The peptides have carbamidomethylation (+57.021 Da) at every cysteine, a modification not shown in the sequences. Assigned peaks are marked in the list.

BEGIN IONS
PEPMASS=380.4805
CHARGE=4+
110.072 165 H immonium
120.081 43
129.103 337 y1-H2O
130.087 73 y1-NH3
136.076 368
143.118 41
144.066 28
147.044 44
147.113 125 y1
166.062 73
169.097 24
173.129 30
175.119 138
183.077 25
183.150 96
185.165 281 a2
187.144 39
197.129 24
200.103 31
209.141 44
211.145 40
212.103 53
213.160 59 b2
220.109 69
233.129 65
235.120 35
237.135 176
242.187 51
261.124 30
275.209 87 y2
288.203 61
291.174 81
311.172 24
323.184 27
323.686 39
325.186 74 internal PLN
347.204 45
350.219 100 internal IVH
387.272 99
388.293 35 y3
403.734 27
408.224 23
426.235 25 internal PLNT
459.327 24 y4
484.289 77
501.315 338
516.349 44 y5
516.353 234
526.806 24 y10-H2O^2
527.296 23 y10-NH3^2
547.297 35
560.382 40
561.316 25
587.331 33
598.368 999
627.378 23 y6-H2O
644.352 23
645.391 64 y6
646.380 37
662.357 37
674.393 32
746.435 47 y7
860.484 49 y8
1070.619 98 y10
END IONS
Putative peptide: VIVHPLNTEGALKK [firm, 99%]
Formula: C69H119N19O19
Precursor mass error: -0.0 ppm
Matched intensity: 31%
Backbone bonds with an ion: 10 of 13
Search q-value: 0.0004
Measured neutral mass: 1517.893 Da

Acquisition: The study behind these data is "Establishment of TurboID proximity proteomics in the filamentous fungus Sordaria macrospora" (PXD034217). The sample derives from Sordaria macrospora. Mycelium ground in liquid nitrogen, lysed, SDS-denatured; biotinylated proteins enriched on Strep-Tactin Sepharose, short SDS-PAGE, in-gel trypsin digest, C18 StageTips; nanoLC C18 50 cm, Q Exactive HF, HCD, label-free quantification (MaxQuant). Sample conditions: material: mycelium; medium: Sordaria Westergaard's medium with 50 nM biotin and 40 mg/L arginine; time: 4 days growth; treatment: biotin boost 10 µM, 30 min; extract: biotin affinity purification (Strep-Tactin). Peptides were generated by digestion with trypsin. Mass spectrometer used: Q Exactive HF. Where isotope peaks gave a fragment's charge, it was converted to its singly charged m/z.